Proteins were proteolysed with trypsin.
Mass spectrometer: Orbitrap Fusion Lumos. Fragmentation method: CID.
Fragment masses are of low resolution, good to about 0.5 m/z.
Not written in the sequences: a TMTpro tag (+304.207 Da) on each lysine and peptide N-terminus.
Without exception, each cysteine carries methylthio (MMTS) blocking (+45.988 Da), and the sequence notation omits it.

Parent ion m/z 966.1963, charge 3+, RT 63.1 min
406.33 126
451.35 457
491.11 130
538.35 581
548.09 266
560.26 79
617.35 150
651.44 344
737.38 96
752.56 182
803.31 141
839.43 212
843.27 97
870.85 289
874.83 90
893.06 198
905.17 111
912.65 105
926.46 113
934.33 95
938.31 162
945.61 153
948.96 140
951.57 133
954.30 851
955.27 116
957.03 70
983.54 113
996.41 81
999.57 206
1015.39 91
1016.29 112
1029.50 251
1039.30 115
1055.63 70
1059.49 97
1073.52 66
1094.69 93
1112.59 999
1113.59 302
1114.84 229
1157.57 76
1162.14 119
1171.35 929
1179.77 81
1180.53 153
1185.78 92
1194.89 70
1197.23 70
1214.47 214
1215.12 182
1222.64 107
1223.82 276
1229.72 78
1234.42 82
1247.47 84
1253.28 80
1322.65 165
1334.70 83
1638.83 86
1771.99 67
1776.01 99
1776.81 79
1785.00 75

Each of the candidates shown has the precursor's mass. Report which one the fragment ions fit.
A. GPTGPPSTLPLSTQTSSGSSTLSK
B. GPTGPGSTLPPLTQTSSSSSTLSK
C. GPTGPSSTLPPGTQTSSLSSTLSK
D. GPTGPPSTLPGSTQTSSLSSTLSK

A. Matched b and y ion counts: 16 for A, 9 for B, 10 for C and 13 for D.

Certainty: 0.99
Labelled peaks: y1 at 451.35, y2 at 538.35, y3 at 651.44, y4 at 752.56, y5 at 839.43, y6 at 926.46, y7 at 983.54, y9 at 1157.57, y15 at 1785.00, y15²⁺ at 893.06, b3 at 560.26, b4 at 617.35, b6²⁺ at 406.33, b8 at 999.57, b9 at 1112.59, b11 at 1322.65, b14 at 1638.83, b15²⁺ at 870.85, b19²⁺ at 1029.50, b20²⁺ at 1073.52, b22²⁺ at 1180.53, b23²⁺ at 1223.82, b9-H2O at 1094.69, b16-H2O²⁺ at 905.17, b22-H2O²⁺ at 1171.35, b9 iso1 at 1113.59